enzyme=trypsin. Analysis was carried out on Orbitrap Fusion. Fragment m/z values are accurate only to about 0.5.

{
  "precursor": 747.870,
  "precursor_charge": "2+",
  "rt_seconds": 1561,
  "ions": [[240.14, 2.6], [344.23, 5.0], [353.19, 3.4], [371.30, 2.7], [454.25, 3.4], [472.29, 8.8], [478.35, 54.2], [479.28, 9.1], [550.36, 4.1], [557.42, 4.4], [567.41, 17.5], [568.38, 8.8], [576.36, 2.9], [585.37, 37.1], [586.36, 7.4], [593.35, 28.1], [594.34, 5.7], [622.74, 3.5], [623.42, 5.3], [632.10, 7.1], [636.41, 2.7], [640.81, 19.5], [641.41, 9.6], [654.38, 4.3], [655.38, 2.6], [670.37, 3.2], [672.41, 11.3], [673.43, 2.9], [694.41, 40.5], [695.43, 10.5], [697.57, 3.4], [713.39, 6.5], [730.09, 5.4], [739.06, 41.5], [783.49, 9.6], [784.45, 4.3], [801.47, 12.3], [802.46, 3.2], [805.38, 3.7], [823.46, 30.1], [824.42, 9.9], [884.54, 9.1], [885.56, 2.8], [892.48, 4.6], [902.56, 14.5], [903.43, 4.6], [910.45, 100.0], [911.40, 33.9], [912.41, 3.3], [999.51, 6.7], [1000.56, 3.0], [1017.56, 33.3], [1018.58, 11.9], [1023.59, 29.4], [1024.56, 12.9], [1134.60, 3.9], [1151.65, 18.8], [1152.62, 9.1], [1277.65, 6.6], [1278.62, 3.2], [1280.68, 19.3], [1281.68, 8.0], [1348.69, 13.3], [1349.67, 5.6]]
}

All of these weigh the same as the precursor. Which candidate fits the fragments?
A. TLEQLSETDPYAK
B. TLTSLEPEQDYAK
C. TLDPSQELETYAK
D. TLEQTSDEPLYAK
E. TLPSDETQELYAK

A, namely TLEQLSETDPYAK. b and y ions with a match: 20 for A, 6 for B, 6 for C, 10 for D and 6 for E.

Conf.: 0.99
Peak assignments: 344.23 is b3+ | 454.25 is b4-H2O+ | 472.29 is b4+ | 478.35 is y4+ | 479.28 is y4+ iso1 | 557.42 is a5+ | 567.41 is b5-H2O+ | 585.37 is b5+ | 586.36 is b5+ iso1 | 593.35 is y5+ | 594.34 is y5+ iso1 | 640.81 is y11++ | 654.38 is b6-H2O+ | 672.41 is b6+ | 673.43 is b6+ iso1 | 694.41 is y6+ | 695.43 is y6+ iso1 | 697.57 is y12++ | 739.06 is precursor-H2O++ | 783.49 is b7-H2O+ | 801.47 is b7+ | 802.46 is b7+ iso1 | 805.38 is y7-H2O+ | 823.46 is y7+ | 824.42 is y7+ iso1 | 884.54 is b8-H2O+ | 892.48 is y8-H2O+ | 902.56 is b8+ | 903.43 is b8+ iso1 | 910.45 is y8+ | 911.40 is y8+ iso1 | 999.51 is b9-H2O+ | 1017.56 is b9+ | 1018.58 is b9+ iso1 | 1023.59 is y9+ | 1024.56 is y9+ iso1 | 1134.60 is y10-NH3+ | 1151.65 is y10+ | 1152.62 is y10+ iso1 | 1277.65 is b11+ | 1278.62 is b11+ iso1 | 1280.68 is y11+ | 1281.68 is y11+ iso1 | 1348.69 is b12+ | 1349.67 is b12+ iso1